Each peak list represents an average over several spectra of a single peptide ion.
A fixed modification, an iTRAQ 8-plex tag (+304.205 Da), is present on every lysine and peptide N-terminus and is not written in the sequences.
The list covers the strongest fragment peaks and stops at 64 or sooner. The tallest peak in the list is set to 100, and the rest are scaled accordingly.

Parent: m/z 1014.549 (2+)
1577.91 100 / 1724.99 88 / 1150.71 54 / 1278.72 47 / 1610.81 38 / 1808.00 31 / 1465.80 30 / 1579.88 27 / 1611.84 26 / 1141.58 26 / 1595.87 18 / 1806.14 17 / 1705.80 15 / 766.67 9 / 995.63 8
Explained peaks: {"y6": 1141.58, "y10": 1610.81, "b8": 1278.72, "b10 +WI": 1577.91, "y10 isotope": 1611.84}
ID: LEPNEFDEWIK (confidence 90%)
Modifications: only the fixed ones
Calculated monoisotopic mass: 2027.0825 Da

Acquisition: Sample species: Arabidopsis thaliana. For these spectra the fragmentation method was CID. Fragment m/z values are accurate only to about 0.5.